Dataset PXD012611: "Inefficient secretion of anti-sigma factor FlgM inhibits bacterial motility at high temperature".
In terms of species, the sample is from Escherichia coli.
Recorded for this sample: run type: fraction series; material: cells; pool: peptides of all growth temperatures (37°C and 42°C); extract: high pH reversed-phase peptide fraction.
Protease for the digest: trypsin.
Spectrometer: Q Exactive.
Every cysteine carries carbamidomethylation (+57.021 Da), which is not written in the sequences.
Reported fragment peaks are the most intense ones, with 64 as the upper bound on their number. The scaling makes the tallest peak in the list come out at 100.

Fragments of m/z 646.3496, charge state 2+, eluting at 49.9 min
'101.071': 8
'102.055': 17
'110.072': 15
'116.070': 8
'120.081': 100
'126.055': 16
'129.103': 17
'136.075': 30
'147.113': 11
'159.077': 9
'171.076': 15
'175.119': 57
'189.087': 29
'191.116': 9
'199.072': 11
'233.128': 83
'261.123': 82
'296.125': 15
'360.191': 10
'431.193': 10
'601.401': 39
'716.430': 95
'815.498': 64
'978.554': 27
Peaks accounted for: 175.119 -> y1, 601.401 -> y5, 716.430 -> y6, 815.498 -> y7, 978.554 -> y8, 199.072 -> b2-H2O, 296.125 -> b3-H2O, 102.055 -> a1, 189.087 -> a2, 233.128 -> int. PY-CO, 261.123 -> int. PY, 360.191 -> int. PYV, 136.075 -> Y immonium
Putative IDs:
1. ESPYVN[+0.9840]LIVTR: very high, 99%
PTMs: deamidation on N6 | Mass error: +2.1 ppm | Matched intensity: 72% | Backbone bonds with an ion: 5 of 10 | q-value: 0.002 | Measured neutral mass: 1290.685 Da | Residues the ladder does not order: E1-P3, L7-T10